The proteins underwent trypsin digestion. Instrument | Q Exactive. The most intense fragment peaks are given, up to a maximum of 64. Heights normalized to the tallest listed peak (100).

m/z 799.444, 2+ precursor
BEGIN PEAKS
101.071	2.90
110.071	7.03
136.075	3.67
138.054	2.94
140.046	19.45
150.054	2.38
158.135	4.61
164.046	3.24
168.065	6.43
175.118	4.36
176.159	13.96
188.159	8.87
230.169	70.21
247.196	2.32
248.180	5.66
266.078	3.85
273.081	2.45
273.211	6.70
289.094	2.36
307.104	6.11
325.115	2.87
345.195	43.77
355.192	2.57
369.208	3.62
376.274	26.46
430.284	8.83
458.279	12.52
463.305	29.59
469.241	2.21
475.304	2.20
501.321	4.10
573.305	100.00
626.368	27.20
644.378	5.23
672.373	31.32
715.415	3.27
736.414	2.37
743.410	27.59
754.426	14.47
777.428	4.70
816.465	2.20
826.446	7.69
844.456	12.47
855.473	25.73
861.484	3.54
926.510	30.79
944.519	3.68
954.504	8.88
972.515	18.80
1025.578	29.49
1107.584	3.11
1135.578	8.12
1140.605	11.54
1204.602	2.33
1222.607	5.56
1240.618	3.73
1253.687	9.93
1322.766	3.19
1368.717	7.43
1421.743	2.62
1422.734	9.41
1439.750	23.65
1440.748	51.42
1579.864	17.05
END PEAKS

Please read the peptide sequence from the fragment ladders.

For precursor m/z 799.444 and charge 2+: neutral mass 1596.873 Da.

Take water plus a proton (19.018) as the start and read the y series from the C-terminus:
y1 376.274: +357.256 = K(+229.16)
y2 463.305: +87.031 = S
y3 626.368: +163.063 = Y
y4 754.426: +128.058 = Q
y5 855.473: +101.047 = T
y6 926.510: +71.037 = A
y7 1025.578: +99.068 = V
y8 1140.605: +115.027 = D
y9 1253.687: +113.082 = L/I
Remaining mass between the last y ion and MH+: 344.19 = D with the terminal +229.16

The b ladder begins at 1.007 (a proton) and is read from the N-terminus:
b1 345.195: +344.188 = D with the terminal +229.16
b2 458.279: +113.084 = L/I
b3 573.305: +115.026 = D
b4 672.373: +99.068 = V
b5 743.410: +71.037 = A
b6 844.456: +101.046 = T
b7 972.515: +128.059 = Q
b8 1135.578: +163.063 = Y
b9 1222.607: +87.029 = S
MH+ less water exceeds the last b ion by 357.26, corresponding to K(+229.16)

(+229.16)-DLDVATQYSK(+229.16) is the matched peptide, and its calculated mass is 1596.876 Da. The steps do not tell L from I, so the letters chosen there are not shown by the ladders.

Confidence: 99%
Matched peaks:
376.274  y1
463.305  y2
626.368  y3
754.426  y4
855.473  y5
926.510  y6
1025.578  y7
1140.605  y8
1253.687  y9
345.195  b1
458.279  b2
573.305  b3
672.373  b4
743.410  b5
844.456  b6
972.515  b7
1135.578  b8
1222.607  b9
736.414  y4-H2O
826.446  b6-H2O
954.504  b7-H2O
1204.602  b9-H2O
430.284  a2
644.378  a4
715.415  a5
816.465  a6
944.519  a7
1107.584  a8
101.071  immonium Q
136.075  immonium Y
230.169  intact tag